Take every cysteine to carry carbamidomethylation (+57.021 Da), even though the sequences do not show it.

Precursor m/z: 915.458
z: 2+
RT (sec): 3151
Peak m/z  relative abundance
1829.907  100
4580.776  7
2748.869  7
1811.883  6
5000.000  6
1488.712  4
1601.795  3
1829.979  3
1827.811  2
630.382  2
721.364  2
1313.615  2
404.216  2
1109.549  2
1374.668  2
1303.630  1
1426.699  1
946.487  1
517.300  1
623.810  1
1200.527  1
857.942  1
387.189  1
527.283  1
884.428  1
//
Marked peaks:
387.189 → y3-NH3
404.216 → y3
517.300 → y4
527.283 → b5
623.810 → y10^2
630.382 → y5
721.364 → b7
857.942 → y15^2
884.428 → b8
946.487 → y8
1109.549 → y9
1200.527 → b11
1303.630 → y11
1313.615 → b12
1374.668 → y12
1426.699 → b13
1488.712 → y13
1601.795 → y14
1829.907 → parent
Match: DLLNAGHYNSDLIQEK
How sure: 0.99
Mods: none; Molecular formula: C79H124N22O28; Calculated monoisotopic mass: 1828.8955 Da; Bond coverage: 11 of 15; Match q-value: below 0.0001; Measured neutral mass: 1828.901 Da; Order not fixed by the main ion series: N9-D11, Q14-K16

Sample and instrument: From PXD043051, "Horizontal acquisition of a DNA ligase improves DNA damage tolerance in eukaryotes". Taxon: Adineta vaga. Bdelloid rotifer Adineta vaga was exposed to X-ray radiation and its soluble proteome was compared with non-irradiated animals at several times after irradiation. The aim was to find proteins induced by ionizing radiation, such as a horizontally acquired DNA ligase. Sample details: material: whole animal soluble protein extract. Proteolysis: trypsin. Source instrument: timsTOF Pro.